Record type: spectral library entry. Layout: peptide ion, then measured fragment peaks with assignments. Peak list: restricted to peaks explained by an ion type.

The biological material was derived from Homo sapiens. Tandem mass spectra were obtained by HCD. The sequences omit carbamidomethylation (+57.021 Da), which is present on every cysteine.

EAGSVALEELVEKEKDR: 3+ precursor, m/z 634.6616
175.120/0.33 y(1),
372.179/0.09 int. LEE,
573.313/0.06 y(9)^2,
628.833/0.04 y(10)-H2O^2,
637.837/0.08 y(10)^2,
675.383/0.09 y(5),
694.383/0.43 y(11)^2,
729.899/1.00 y(12)^2,
779.429/0.13 y(13)^2,
779.936/0.21 y(13)^2 13C,
804.433/0.16 y(6),
903.498/0.17 y(7)
How sure: fairly high

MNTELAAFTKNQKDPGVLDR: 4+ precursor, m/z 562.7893
101.071/0.17 immonium Q,
102.055/0.23 immonium E,
104.053/0.86 immonium M,
120.080/0.52 immonium F,
175.118/0.34 y(1),
229.063/0.11 b(2)-NH3,
246.089/0.21 b(2),
327.129/0.04 int. NTE-H2O,
328.688/0.28 y(6)^2,
345.140/0.06 int. NTE,
403.227/0.08 y(3),
559.318/0.16 y(5),
571.300/0.04 y(10)^2,
635.344/0.07 y(11)^2,
656.369/1.00 y(6),
685.867/0.08 y(12)^2,
686.370/0.10 y(12)^2 13C,
759.403/0.13 y(13)^2,
771.396/0.09 y(7),
794.921/0.18 y(14)^2,
830.442/0.22 y(15)^2,
886.978/0.08 y(16)^2
How sure: high

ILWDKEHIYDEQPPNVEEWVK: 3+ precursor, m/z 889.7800
129.104/0.03 y(1)-H2O,
130.088/0.02 y(1)-NH3,
136.077/0.10 immonium Y,
147.115/0.08 y(1),
159.094/0.19 immonium W,
199.183/0.35 a(2),
201.126/0.08 int. VE-CO,
211.110/0.05 int. VE-H2O,
212.105/0.02 int. PN,
227.178/0.14 b(2),
229.121/0.08 int. VE,
245.080/0.02 int. DE,
246.184/0.02 y(2),
258.113/0.02 int. EQ,
259.096/0.05 int. EE,
279.099/0.02 int. YD,
309.158/0.02 int. PPN,
340.155/0.02 int. VEE-H2O,
358.165/0.03 int. VEE,
373.140/0.02 int. DEQ,
408.145/0.02 int. YDE,
408.230/0.03 int. PPNV,
432.267/0.04 y(3),
461.749/0.06 b(7)^2,
500.765/0.04 y(8)^2,
537.274/0.05 int. PPNVE,
549.292/1.00 y(9)^2,
561.311/0.04 y(4),
657.340/0.11 b(10)^2,
666.315/0.08 int. PPNVEE,
690.353/0.05 y(5),
721.856/0.09 b(11)^2,
777.383/0.05 b(12)-NH3^2,
785.889/0.17 b(12)^2,
884.119/0.03 parent-NH3^3,
903.473/0.06 y(7),
922.498/0.10 b(7),
1000.524/0.32 y(8),
1070.522/0.02 y(17)^2,
1097.577/0.83 y(9),
1119.521/0.19 y(18)-NH3^2,
1198.648/0.02 b(9),
1208.605/0.06 y(10)-NH3,
1221.104/0.08 y(19)^2,
1313.674/0.02 b(10),
1314.676/0.02 b(10) 13C,
1354.684/0.02 y(11),
1442.705/0.06 b(11),
1469.693/0.02 y(12),
1570.768/0.19 b(12)
How sure: high

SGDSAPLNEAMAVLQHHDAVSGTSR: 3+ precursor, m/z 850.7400
175.120/0.37 y(1),
242.078/0.21 b(3)-H2O,
258.145/0.48 int. AVS,
260.088/0.69 b(3),
282.181/0.62 int. APL,
315.130/0.25 int. NEA,
325.188/0.41 int. PLN,
329.111/0.26 b(4)-H2O,
341.219/0.24 int. VLQ,
347.120/0.25 b(4),
400.146/0.50 b(5)-H2O,
418.157/0.40 b(5),
454.232/0.34 int. PLNE,
507.253/0.41 y(5),
525.271/0.32 int. PLNEA,
589.279/0.21 y(11)-NH3^2,
606.321/0.28 y(6),
654.326/0.18 y(12)^2,
677.359/0.85 y(7),
739.380/0.26 y(14)^2,
792.386/0.56 y(8),
804.898/0.19 y(15)^2,
840.426/0.22 y(16)^2,
929.439/1.00 y(9),
961.962/0.39 y(18)^2,
1066.495/0.81 y(10),
1067.028/0.46 y(20)^2,
1194.564/0.47 y(11),
1307.649/0.65 y(12),
1406.729/0.27 y(13),
1407.732/0.28 y(13) 13C,
1477.742/0.27 y(14)
How sure: high